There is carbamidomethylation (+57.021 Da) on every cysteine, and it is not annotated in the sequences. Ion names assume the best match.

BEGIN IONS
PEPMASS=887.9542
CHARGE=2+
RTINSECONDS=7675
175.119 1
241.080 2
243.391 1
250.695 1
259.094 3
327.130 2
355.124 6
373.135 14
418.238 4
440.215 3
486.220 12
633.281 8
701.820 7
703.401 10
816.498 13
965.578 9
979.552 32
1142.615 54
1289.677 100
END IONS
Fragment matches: y1 +R = 175.119; y4 +ATA = 418.238; y7 +ATI = 703.401; y8 +L = 816.498; y9 +Y = 979.552; y10 +Y = 1142.615; y11 +F = 1289.677; b2 +(fo)-TE = 259.094; b3 +N = 373.135; b4 +I = 486.220; b5 +F = 633.281; b2-H2O = 241.080; b3-H2O = 355.124; int. YY = 327.130; int. YYL = 440.215
ID: (fo)-TENIFYYLATIATAR, strong, 85%; alternatively something else, very weak, 15%
Theoretical neutral mass: 1773.8938 Da
Matched intensity: 93%
Bond coverage: 9 of 14
Source protein: Small ribosomal subunit protein uS3c (rps3, Q08365)
Residues: 495-509
Taxon: Chlamydomonas reinhardtii
Measured neutral mass: 1773.894 Da
Residues whose order the peaks leave open: T1-E2, A9-I11, A12-A14

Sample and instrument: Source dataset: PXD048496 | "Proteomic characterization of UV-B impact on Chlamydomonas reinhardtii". The sample comes from Chlamydomonas reinhardtii. Recorded for this sample: material: cells, membrane-enriched pellet; treatment: UV-B; time: 16 h; medium: High Salt Medium. Digest: trypsin. Instrument of acquisition: Q Exactive HF.